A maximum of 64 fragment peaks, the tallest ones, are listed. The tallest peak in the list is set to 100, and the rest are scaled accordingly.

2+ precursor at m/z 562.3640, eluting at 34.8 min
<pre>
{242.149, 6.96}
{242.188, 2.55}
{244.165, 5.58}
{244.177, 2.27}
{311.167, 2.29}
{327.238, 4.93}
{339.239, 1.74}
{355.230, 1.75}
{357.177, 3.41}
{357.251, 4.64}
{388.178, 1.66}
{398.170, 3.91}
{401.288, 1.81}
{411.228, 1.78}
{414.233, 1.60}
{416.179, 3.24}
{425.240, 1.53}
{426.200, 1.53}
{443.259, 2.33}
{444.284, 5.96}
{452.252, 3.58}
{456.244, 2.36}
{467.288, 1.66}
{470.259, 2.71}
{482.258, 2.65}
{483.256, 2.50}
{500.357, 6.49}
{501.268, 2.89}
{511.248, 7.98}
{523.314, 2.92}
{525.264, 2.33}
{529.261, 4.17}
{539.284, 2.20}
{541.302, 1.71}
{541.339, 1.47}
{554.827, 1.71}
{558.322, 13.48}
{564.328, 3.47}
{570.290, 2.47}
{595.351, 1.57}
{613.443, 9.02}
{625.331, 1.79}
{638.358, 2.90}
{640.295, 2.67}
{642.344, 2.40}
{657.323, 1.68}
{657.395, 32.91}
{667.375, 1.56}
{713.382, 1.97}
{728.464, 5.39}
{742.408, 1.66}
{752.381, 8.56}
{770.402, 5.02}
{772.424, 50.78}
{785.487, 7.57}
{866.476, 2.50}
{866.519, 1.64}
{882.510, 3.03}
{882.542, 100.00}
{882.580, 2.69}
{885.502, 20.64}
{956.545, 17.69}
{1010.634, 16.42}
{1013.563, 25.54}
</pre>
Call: IKPGDIVLIR
ID confidence: very strong
PTMs: none
Chemical formula: C52H94N14O13
Calculated mass: 1122.7125 Da
Mass error: +0.9 ppm
Explained intensity: 34%
Backbone bonds with an ion: 7 of 9
Protein's organism: Brucella abortus
Fragment assignments: b2 = 242.19, b3 = 339.24, y3 = 401.29, internal-PGDIV = 482.26, y4 = 500.36, y5 = 613.44, y6 = 728.46, y7 = 785.49, y8 = 882.54, y9 = 1010.63

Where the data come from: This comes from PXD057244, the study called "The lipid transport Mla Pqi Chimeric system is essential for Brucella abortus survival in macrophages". Sample source (organism): Brucella abortus. Conditions of this sample: material: cell lysate; extract: Strep-tag affinity pull-down of MpcA (MagStrep XT beads). Cleavage enzyme: trypsin. What were the spectra measured on? timsTOF Pro.